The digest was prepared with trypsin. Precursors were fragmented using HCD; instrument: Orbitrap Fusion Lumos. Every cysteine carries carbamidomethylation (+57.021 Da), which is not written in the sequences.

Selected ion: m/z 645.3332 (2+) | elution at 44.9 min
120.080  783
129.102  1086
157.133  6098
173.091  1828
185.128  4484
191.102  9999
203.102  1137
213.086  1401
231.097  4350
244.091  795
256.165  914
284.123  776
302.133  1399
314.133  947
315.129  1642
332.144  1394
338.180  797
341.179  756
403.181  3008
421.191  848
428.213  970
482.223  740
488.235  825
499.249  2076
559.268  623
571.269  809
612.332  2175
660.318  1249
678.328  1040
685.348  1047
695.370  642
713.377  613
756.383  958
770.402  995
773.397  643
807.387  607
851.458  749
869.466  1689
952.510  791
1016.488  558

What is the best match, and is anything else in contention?
AIADQITGVTETA - high, 99%

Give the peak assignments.
a2 = 157.133, y2-H2O = 173.091, b2 = 185.128, y2 = 191.102, TE-CO internal = 203.102, TE-H2O internal = 213.086, TE internal = 231.097, DQ internal = 244.091, b3 = 256.165, y3-H2O = 302.133, TET-H2O internal = 314.133, ADQ internal = 315.129, TET internal = 332.144, y4-H2O = 403.181, y4 = 421.191, IADQ internal = 428.213, b5-NH3 = 482.223, b5 = 499.249, y6-H2O = 559.268, b6 = 612.332, y7-H2O = 660.318, y7 = 678.328, b7-H2O = 695.370, b7 = 713.377, b8 = 770.402, y8-H2O = 773.397, b9-H2O = 851.458, b9 = 869.466, b10-H2O = 952.510, y10-H2O = 1016.488

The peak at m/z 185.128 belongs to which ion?
The annotation at m/z 185.128 is b2, which stands for the first 2 residues (AI), charge 1+.

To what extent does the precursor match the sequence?
Since the calculated m/z is 645.3328, the error works out to +0.6 ppm.

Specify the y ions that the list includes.
y2, y4 and y7.

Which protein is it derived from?
Anion-transporting ATPase (MSMEI_6034, I7GFH8), residues 364 to 376.